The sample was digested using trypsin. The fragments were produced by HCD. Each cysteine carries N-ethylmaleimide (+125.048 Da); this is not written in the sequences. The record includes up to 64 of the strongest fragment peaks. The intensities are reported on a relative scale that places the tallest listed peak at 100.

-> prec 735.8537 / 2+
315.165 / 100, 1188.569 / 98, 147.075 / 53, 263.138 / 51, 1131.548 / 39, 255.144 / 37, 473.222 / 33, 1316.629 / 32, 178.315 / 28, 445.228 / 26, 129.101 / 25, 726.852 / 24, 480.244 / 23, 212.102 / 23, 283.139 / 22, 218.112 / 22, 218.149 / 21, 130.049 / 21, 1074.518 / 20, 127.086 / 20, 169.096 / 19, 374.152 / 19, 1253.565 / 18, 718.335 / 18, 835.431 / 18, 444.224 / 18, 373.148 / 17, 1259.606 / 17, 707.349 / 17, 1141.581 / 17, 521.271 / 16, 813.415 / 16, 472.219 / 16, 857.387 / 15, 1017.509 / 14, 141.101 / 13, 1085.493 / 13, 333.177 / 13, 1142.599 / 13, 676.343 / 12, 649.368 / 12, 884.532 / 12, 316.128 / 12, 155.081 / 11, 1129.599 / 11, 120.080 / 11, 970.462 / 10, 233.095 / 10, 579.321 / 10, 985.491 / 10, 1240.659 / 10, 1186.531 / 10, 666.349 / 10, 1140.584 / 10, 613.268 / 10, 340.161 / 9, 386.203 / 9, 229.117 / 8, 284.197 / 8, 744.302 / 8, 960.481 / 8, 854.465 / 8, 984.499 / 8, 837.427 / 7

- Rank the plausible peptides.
  GPGAGGGGFFSVFDAK - 99%

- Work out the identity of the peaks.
  315.165,y3-H2O+
1188.569,y12+
1131.548,y11+
255.144,a4+
1316.629,y14+
129.101,y1-H2O+
726.852,p-H2O++
480.244,y4+
212.102,b3+
283.139,b4+
218.149,y2+
1074.518,y10+
127.086,a2+
1253.565,b14+
1259.606,y13+
707.349,y15++
813.415,y7+
1017.509,y9+
333.177,y3+
155.081,b2+
120.080,immonium F
579.321,y5+
666.349,y6+
340.161,b5+
960.481,y8+

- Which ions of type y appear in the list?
  y2, y3, y4, y5, y6, y7, y8, y9, y10, y11, y12, y13, y14 and y15.

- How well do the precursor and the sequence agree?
  The error is -0.7 ppm, given a calculated m/z of 735.8542.

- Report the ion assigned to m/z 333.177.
  The m/z 333.177 peak is y3+, meaning the last 3 residues (DAK), charge 1+.